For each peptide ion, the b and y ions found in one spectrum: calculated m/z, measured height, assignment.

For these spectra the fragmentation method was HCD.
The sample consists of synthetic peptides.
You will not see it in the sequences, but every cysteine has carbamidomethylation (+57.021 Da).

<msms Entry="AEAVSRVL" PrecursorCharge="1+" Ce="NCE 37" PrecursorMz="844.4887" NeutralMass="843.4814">
<m_z>201.087 231.170 272.124 371.193 387.271 458.225 474.303 573.372 614.326 644.409 713.394</m_z>
<i>72 7 100 19 5 5 5 4 38 37 7</i>
<assignment>"b2" "y2" "b3" "b4" "y3" "b5" "y4" "y5" "b6" "y6" "b7"</assignment>
</msms>

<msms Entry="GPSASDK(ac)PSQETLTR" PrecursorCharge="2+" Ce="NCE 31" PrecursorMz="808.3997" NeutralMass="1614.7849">
<m_z>155.081 175.119 242.114 276.167 313.151 343.161 389.251 400.183 466.246 490.298 515.210 551.299 619.341 685.315 687.847 747.400 779.889 834.432 931.484 1101.590 1216.617 1303.649 1374.686 1461.718</m_z>
<i>6 4 9 3 5 1 2 2 2 7 4 4 5 6 1 3 2 6 100 21 17 26 7 9</i>
<assignment>"b2" "y1" "b3" "y2" "b4" "b7^2" "y3" "b5" "y8^2" "y4" "b6" "y9^2" "y5" "b7" "y12^2" "y6" "y14^2" "y7" "y8" "y9" "y10" "y11" "y12" "y13"</assignment>
</msms>

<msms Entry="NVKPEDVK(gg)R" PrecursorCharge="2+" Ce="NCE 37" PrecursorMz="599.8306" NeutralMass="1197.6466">
<m_z>175.119 214.119 417.257 429.227 493.275 516.325 631.352 683.336 760.395 857.448 985.543</m_z>
<i>6 4 2 6 12 11 6 3 6 100 13</i>
<assignment>"y1" "b2" "y2" "y6^2" "y7^2" "y3" "y4" "b6" "y5" "y6" "y7"</assignment>
</msms>

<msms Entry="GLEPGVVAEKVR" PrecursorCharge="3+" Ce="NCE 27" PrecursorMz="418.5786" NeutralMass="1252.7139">
<m_z>171.113 175.119 274.187 300.155 301.685 351.219 400.753 402.282 429.264 477.790 531.325 542.311 553.298 602.362 701.430 800.499 857.520</m_z>
<i>29 4 2 4 5 15 4 6 21 100 10 7 4 33 36 5 15</i>
<assignment>"b2" "y1" "y2" "b3" "y5^2" "y6^2" "y7^2" "y3" "y8^2" "y9^2" "y4" "y10^2" "b6" "y5" "y6" "y7" "y8"</assignment>
</msms>

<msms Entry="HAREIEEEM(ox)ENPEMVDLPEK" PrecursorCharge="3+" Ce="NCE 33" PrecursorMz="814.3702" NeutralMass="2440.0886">
<m_z>147.113 209.103 247.627 276.155 304.169 365.204 368.690 373.208 433.212 486.292 494.247 497.733 529.265 571.251 601.319 607.331 635.772 692.794 700.388 736.374 805.841 831.428 865.416 871.361 960.471 978.409 994.459 1057.523 1141.494 1171.566 1270.537 1300.609 1384.580</m_z>
<i>13 9 4 7 4 4 10 100 23 43 6 56 25 49 22 15 24 34 17 26 11 33 27 2 16 5 36 74 7 7 5 2 11</i>
<assignment>"y1" "b2" "b4^2" "y2" "b5^2" "b3" "b6^2" "y3" "b7^2" "y4" "b4" "b8^2" "y9^2" "b9^2" "y5" "b5" "b10^2" "b11^2" "y6" "b6" "b13^2" "y7" "b7" "b14^2" "y8" "b16^2" "b8" "y9" "b9" "y10" "b10" "y11" "b11"</assignment>
</msms>

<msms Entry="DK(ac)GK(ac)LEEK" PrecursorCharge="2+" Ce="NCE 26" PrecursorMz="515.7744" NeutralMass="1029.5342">
<m_z>147.113 276.155 286.140 343.161 405.198 458.261 513.267 518.282 626.351 688.388 745.409 755.393 884.436</m_z>
<i>6 10 27 5 8 14 7 12 3 6 100 4 2</i>
<assignment>"y1" "y2" "b2" "b3" "y3" "y7^2" "b4" "y4" "b5" "y5" "y6" "b6" "b7"</assignment>
</msms>

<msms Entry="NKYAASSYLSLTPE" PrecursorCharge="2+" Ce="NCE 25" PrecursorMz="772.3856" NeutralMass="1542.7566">
<m_z>148.060 243.145 245.113 346.161 406.208 477.246 543.267 548.283 635.315 650.333 722.347 885.410 998.494 1067.526 1085.526 1198.610 1299.658</m_z>
<i>2 2 100 12 1 2 2 2 2 6 2 2 5 2 3 5 30</i>
<assignment>"y1" "b2" "y2" "y3" "b3" "b4" "b10^2" "b5" "b6" "b12^2" "b7" "b8" "b9" "y10" "b10" "b11" "b12"</assignment>
</msms>

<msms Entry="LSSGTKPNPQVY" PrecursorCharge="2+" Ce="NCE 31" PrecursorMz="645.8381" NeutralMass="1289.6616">
<m_z>182.081 201.123 281.150 345.177 441.738 446.225 505.767 506.261 555.301 574.320 717.357 785.415 845.452 882.468 1003.521 1010.527 1090.553 1109.595 1177.585</m_z>
<i>39 100 81 9 22 16 89 64 34 17 19 52 11 10 11 89 45 16 20</i>
<assignment>"y1" "b2" "y2" "b4" "b9^2" "b5" "b10^2" "y4" "b11^2" "b6" "y6" "b8" "y7" "b9" "y9" "b10" "y10" "b11" "y11"</assignment>
</msms>

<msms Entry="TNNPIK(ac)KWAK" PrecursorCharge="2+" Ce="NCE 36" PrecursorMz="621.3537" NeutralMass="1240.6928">
<m_z>147.113 216.098 218.150 330.141 404.229 408.261 456.787 513.808 532.324 540.278 702.430 815.514 912.567 1026.609</m_z>
<i>47 100 21 14 33 3 55 12 24 4 46 20 70 22</i>
<assignment>"y1" "b2" "y2" "b3" "y3" "y6^2" "y7^2" "y8^2" "y4" "b5" "y5" "y6" "y7" "y8"</assignment>
</msms>